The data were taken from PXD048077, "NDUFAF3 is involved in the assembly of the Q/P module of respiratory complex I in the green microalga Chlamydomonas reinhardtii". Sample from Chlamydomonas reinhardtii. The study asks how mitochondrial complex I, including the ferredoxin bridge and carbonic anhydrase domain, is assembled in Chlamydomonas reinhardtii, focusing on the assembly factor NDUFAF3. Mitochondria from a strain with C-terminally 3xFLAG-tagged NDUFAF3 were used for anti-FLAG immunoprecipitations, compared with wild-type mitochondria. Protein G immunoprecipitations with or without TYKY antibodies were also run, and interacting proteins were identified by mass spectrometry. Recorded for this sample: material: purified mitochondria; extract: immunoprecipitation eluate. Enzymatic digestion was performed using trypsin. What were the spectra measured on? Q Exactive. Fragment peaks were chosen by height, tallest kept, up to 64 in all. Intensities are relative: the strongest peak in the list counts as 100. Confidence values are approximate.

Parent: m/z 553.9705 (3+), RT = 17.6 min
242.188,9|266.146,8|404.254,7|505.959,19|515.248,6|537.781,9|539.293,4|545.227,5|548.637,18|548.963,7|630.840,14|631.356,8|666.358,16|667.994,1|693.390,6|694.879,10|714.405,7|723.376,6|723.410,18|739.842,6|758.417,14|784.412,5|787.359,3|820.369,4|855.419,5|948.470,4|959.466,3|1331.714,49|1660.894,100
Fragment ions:
  1331.714 y13
  666.358 y13²⁺
  630.840 y12²⁺
  758.417 y15²⁺
  404.254 y4
  948.470 y9
Match: GSALAAIKGEKDDTVGK [90%]
PTMs: none; Formula: C70H122N20O26; Theoretical neutral mass: 1658.8839 Da; Intensity explained: 28%; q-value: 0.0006; Protein: Elongation factor Tu (CHLRE_06g259150v5, A0A2K3DML6); Measured neutral mass: 1658.890 Da; Order taken from the database: G1-S2, A3-L4, A6-K8, G9-D13, T14-K17